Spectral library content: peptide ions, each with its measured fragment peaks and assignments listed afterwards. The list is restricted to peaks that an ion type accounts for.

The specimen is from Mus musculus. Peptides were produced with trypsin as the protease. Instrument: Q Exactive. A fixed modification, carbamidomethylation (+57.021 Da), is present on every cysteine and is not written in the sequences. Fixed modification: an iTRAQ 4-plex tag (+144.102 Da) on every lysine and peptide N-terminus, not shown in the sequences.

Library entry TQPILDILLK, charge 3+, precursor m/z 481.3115
mz:145.108 int:11 = cleaved tag;
mz:183.149 int:12 = int(PI-CO);
mz:199.180 int:13 = int(IL-CO);
mz:201.123 int:13 = int(LD-CO);
mz:211.144 int:6 = int(PI);
mz:226.118 int:4 = int(QP);
mz:227.175 int:5 = int(IL);
mz:229.118 int:12 = int(LD);
mz:246.157 int:7 = b1+;
mz:291.214 int:83 = y1+;
mz:342.201 int:5 = int(ILD);
mz:356.206 int:6 = b2-H2O+;
mz:374.216 int:69 = b2+;
mz:404.299 int:100 = y2+;
mz:439.253 int:5 = int(PILD);
mz:471.270 int:14 = b3+;
mz:517.383 int:42 = y3+;
mz:556.358 int:10 = a4+;
mz:584.352 int:42 = b4+;
mz:630.466 int:8 = y4+;
mz:669.441 int:4 = a5+;
mz:697.438 int:12 = b5+;
mz:745.497 int:12 = y5+;
mz:812.463 int:73 = b6+;
mz:925.546 int:9 = b7+
How sure: almost certain, 99%

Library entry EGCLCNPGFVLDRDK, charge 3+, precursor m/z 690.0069
mz:120.081 int:16 = imm. F;
mz:133.043 int:22 = imm. C(cam);
mz:145.109 int:38 = cleaved tag;
mz:155.082 int:10 = int(PG);
mz:218.059 int:10 = int(GC);
mz:246.157 int:17 = a1+;
mz:274.152 int:20 = b1+;
mz:281.675 int:21 = y3++;
mz:291.215 int:100 = y1+;
mz:302.150 int:8 = int(PGF);
mz:331.173 int:9 = b2+;
mz:406.241 int:9 = y2+;
mz:463.209 int:19 = a3+;
mz:491.205 int:37 = b3+;
mz:545.318 int:11 = y3-NH3+;
mz:562.343 int:22 = y3+;
mz:576.297 int:13 = a4+;
mz:595.837 int:29 = y9++;
mz:604.289 int:24 = b4+;
mz:660.345 int:8 = y4-NH3+;
mz:677.370 int:8 = y4+;
mz:736.324 int:7 = a5+;
mz:764.321 int:11 = b5+;
mz:773.428 int:9 = y5-NH3+;
mz:790.456 int:16 = y5+;
mz:878.363 int:31 = b6+;
mz:889.523 int:15 = y6+;
mz:1036.591 int:11 = y7+;
mz:1093.613 int:19 = y8+;
mz:1190.666 int:35 = y9+
How sure: highly likely, 90%

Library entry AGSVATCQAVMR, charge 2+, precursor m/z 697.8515
mz:133.043 int:17 = imm. C(cam);
mz:145.108 int:70 = cleaved tag;
mz:158.092 int:16 = y1-NH3+;
mz:175.119 int:92 = y1+;
mz:188.151 int:38 = a1+;
mz:216.145 int:30 = b1+;
mz:245.171 int:8 = a2+;
mz:262.085 int:7 = int(TC);
mz:273.167 int:42 = b2+;
mz:289.096 int:20 = int(CQ);
mz:289.132 int:22 = y2-NH3+;
mz:306.159 int:16 = y2+;
mz:332.205 int:28 = a3+;
mz:342.189 int:67 = b3-H2O+;
mz:360.133 int:17 = int(CQA);
mz:360.200 int:76 = b3+;
mz:390.144 int:12 = int(TCQ);
mz:405.227 int:14 = y3+;
mz:431.273 int:33 = a4+;
mz:441.257 int:29 = b4-H2O+;
mz:459.201 int:9 = int(CQAV);
mz:459.268 int:36 = b4+;
mz:461.181 int:23 = int(ATCQ);
mz:476.266 int:18 = y4+;
mz:530.306 int:45 = b5+;
mz:604.323 int:10 = y5+;
mz:613.345 int:16 = b6-H2O+;
mz:631.350 int:23 = b6+;
mz:688.850 int:9 = prec-H2O++;
mz:764.350 int:20 = y6+;
mz:865.402 int:47 = y7+;
mz:919.443 int:18 = b8+;
mz:936.439 int:100 = y8+;
mz:990.474 int:19 = b9+;
mz:1035.505 int:35 = y9+;
mz:1089.544 int:9 = b10+;
mz:1122.541 int:24 = y10+;
mz:1161.549 int:9 = y11-H2O+;
mz:1179.559 int:100 = y11+
How sure: almost certain, 99%

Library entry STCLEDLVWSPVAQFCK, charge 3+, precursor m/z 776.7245
mz:101.071 int:8 = imm. Q;
mz:102.055 int:7 = imm. E;
mz:120.081 int:35 = imm. F;
mz:133.043 int:7 = imm. C(cam);
mz:145.108 int:34 = cleaved tag;
mz:159.092 int:58 = imm. W;
mz:169.133 int:20 = int(PV-CO);
mz:185.092 int:6 = int(SP);
mz:197.128 int:16 = int(PV);
mz:268.165 int:6 = int(PVA);
mz:291.215 int:55 = y1+;
mz:373.187 int:13 = int(VWS);
mz:451.245 int:25 = y2+;
mz:493.219 int:13 = b3+;
mz:598.314 int:25 = y3+;
mz:606.304 int:14 = b4+;
mz:709.344 int:11 = y4-NH3+;
mz:726.375 int:10 = y4+;
mz:735.345 int:14 = b5+;
mz:797.410 int:30 = y5+;
mz:850.373 int:100 = b6+;
mz:896.480 int:7 = y6+;
mz:935.457 int:7 = a7+;
mz:963.457 int:38 = b7+;
mz:993.532 int:31 = y7+;
mz:1062.528 int:14 = b8+;
mz:1080.558 int:6 = y8+
How sure: almost certain, 99%

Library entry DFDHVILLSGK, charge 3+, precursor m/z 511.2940
mz:110.071 int:33 = imm. H;
mz:120.081 int:21 = imm. F;
mz:145.109 int:17 = cleaved tag;
mz:199.181 int:9 = int(IL-CO);
mz:227.175 int:6 = int(IL);
mz:260.136 int:5 = b1+;
mz:291.215 int:37 = y1+;
mz:330.149 int:100 = b4++;
mz:348.236 int:34 = y2+;
mz:379.683 int:45 = b5++;
mz:407.205 int:4 = b2+;
mz:435.270 int:72 = y3+;
mz:436.225 int:11 = b6++;
mz:522.232 int:89 = b3+;
mz:530.343 int:4 = y4-H2O+;
mz:548.353 int:48 = y4+;
mz:631.296 int:21 = a4+;
mz:641.281 int:4 = b4-H2O+;
mz:659.291 int:82 = b4+;
mz:661.437 int:37 = y5+;
mz:758.360 int:14 = b5+;
mz:774.522 int:14 = y6+
How sure: almost certain, 99%